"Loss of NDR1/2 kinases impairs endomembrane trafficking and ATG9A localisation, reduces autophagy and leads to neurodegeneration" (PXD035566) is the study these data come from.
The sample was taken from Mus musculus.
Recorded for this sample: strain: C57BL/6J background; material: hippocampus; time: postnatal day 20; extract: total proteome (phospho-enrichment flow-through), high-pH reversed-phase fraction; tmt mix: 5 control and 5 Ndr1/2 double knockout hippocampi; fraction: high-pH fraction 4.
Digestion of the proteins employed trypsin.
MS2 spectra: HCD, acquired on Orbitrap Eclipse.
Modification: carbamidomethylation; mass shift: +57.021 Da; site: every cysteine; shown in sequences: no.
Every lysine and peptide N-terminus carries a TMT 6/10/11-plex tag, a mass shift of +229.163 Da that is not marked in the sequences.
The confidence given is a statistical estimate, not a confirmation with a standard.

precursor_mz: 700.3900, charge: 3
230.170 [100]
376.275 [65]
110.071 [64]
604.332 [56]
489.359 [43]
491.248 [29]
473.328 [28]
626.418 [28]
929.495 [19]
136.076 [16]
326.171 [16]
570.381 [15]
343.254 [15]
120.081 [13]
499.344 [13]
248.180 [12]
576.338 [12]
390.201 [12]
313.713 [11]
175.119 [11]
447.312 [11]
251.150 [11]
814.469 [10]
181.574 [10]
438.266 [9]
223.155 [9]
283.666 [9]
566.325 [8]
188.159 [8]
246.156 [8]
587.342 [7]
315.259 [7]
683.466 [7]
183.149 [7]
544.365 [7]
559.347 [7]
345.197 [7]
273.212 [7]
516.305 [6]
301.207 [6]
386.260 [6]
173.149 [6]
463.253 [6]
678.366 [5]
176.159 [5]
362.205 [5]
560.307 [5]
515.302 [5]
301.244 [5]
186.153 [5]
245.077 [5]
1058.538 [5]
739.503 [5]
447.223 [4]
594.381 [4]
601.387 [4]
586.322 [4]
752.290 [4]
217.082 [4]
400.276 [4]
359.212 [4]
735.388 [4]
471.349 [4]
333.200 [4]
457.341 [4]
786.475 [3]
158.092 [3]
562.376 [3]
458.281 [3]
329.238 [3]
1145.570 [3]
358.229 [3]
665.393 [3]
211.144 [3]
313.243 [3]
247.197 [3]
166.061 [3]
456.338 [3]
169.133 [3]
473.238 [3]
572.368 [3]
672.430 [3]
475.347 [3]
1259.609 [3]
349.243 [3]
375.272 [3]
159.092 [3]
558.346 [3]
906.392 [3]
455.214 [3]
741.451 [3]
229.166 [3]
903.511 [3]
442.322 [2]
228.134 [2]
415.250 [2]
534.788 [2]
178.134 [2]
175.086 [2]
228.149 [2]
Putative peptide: CTLPIDESNTIHLK
Certainty: 99%
Competing matches: none
Mods: only the fixed ones; Chemical formula: C86[13C]8H157N21[15N]2O28S; Monoisotopic mass: 2098.1498 Da; Precursor error: -0.8 ppm; Bond coverage: 12 of 13; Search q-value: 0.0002; From protein: GATOR1 complex protein NPRL2 (Nprl2, Q9WUE4); Taxon: Mus musculus
Peaks accounted for: 376.275 [y(1)], 489.359 [y(2)], 626.418 [y(3)], 313.713 [y(3)^2], 739.503 [y(4)], 390.201 [b(1)], 491.248 [b(2)], 604.332 [b(3)], 814.469 [b(5)], 929.495 [b(6)], 1058.538 [b(7)], 1145.570 [b(8)], 1259.609 [b(9)], 471.349 [y(2)-H2O], 473.238 [b(2)-H2O], 586.322 [b(3)-H2O], 362.205 [a(1)], 463.253 [a(2)], 576.338 [a(3)], 786.475 [a(5)], 183.149 [int. LP-CO], 211.144 [int. LP], 217.082 [int. ES], 223.155 [int. IH-CO], 245.077 [int. DE], 251.150 [int. IH], 326.171 [int. PID], 455.214 [int. PIDE], 110.071 [imm(H)], 230.170 [tag ion]
Probable co-eluting peptide: AHQVVEDGYEFFAK (3+, m/z 700.04): 438.266 [b(2)], 447.312 [y(2)], 566.325 [b(3)], 594.381 [y(3)], 665.393 [b(4)], 741.451 [y(4)]